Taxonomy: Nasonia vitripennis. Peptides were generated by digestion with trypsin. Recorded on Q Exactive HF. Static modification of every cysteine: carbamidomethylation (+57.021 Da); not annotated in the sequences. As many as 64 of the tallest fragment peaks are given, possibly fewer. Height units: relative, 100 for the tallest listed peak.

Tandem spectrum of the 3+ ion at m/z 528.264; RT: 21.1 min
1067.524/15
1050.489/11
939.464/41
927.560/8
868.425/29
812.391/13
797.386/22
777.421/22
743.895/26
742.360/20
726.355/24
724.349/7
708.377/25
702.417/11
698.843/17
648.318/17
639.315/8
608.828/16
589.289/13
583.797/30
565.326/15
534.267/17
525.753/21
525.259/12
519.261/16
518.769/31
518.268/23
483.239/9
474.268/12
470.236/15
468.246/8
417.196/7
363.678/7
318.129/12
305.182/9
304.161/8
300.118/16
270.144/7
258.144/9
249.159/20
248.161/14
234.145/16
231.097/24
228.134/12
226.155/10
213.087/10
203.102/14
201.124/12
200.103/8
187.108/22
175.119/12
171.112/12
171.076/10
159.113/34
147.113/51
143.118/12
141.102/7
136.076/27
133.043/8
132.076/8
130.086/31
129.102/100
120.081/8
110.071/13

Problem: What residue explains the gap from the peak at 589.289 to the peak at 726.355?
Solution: Peak-to-peak difference 137.066; matches histidine (H), residue mass 137.059.

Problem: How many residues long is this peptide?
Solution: The peptide has 15 residues.

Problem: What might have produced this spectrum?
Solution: VSTEVQAAAHDAQQK
Est. probability: 99%
Other possibilities: none found

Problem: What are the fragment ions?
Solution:
110.07: Imm-H
129.10: y1-H2O
130.09: y1-NH3
147.11: y1
159.11: a2
187.11: b2
200.10: int QA
203.10: int TE-CO
213.09: int TE-H2O
228.13: int VQ
231.10: int TE
258.14: y2-NH3
270.14: b3-H2O
300.12: int STE-H2O
318.13: int STE
363.68: y6^2+
417.20: b4
470.24: y9^2+
474.27: y4
525.26: y10-H2O^2+
525.75: y10-NH3^2+
534.27: y10^2+
583.80: y11^2+
589.29: y5
639.32: y12-H2O^2+
648.32: y12^2+
698.84: y13^2+
726.36: y6
742.36: y14^2+
797.39: y7
868.43: y8
939.46: y9
1050.49: y10-NH3
1067.52: y10

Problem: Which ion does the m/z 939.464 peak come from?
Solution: m/z 939.464 is identified as y9, representing the last 9 residues (AAAHDAQQK), charge 1+.